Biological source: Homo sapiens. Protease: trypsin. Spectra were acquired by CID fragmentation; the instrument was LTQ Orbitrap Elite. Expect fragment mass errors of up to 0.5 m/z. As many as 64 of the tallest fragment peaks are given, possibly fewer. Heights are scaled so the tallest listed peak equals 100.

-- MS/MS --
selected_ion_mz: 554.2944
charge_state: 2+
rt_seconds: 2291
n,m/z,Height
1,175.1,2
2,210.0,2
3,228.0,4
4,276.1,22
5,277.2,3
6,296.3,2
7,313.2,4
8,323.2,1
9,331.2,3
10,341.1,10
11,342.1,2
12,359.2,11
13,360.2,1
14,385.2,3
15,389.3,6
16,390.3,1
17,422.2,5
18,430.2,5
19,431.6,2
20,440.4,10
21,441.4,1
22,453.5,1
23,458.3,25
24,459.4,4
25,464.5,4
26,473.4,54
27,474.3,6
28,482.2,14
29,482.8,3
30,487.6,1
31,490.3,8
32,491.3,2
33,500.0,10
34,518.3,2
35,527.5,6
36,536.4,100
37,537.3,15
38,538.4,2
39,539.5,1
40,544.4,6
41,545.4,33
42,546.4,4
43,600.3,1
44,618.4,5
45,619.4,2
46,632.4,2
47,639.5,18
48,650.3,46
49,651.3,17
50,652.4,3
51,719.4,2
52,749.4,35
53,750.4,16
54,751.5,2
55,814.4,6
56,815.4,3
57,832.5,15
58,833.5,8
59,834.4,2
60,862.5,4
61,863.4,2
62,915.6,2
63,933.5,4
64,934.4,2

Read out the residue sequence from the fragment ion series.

From precursor m/z 554.2944 and charge 2+, the neutral mass comes to 1106.574 Da.

y series (read from the C-terminus; start 19.018, water plus a proton):
y1 175.1: +156.1 = R
y2 276.1: +101.0 = T
y3 389.3: +113.2 = L/I
y4 490.3: +101.0 = T
y5 650.3: +160.0 = C(+57.02)
y6 749.4: +99.1 = V
y7 862.5: +113.1 = L/I
The whole peptide (MH+) lies 245.1 above the last y ion, matching a mass that would fit M + N

b ladder, starting at 1.007 for a proton, read from the N-terminus:
b? 359.2: +358.2 = a stretch of undetermined residues
b? 458.3: +99.1 = V
b? 618.4: +160.1 = C(+57.02)
b? 719.4: +101.0 = T
b? 832.5: +113.1 = L/I
b? 933.5: +101.0 = T
Last b -> MH+ - H2O (whole peptide): 156.1 = R

From these steps alone: [245.1 Da]LVC[+57.0215]TLTR. Any L could be I.

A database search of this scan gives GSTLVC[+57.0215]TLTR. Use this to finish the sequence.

Gap 245.1 -> GST (245.101)
The whole peptide comes to 1106.575 Da, against 1106.574 measured.

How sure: 0.99
Fragment annotation:
y1: 175.1
y2: 276.1
y3: 389.3
y4: 490.3
y5: 650.3
y6: 749.4
y7: 862.5
y8++: 482.2
b4: 359.2
b5: 458.3
b6: 618.4
b7: 719.4
b8: 832.5
b9: 933.5
y5-H2O: 632.4
y8-H2O++: 473.4
b4-H2O: 341.1
b5-H2O: 440.4
b6-H2O: 600.3
b8-H2O: 814.4
a4: 331.2
parent-H2O++: 545.4
b4 M+1: 360.2
y3 M+1: 390.3
b5-H2O M+1: 441.4
b5 M+1: 459.4
y4 M+1: 491.3
b6 M+1: 619.4
y5 M+1: 651.3
y6 M+1: 750.4
b8-H2O M+1: 815.4
b8 M+1: 833.5
y7 M+1: 863.4
b9 M+1: 934.4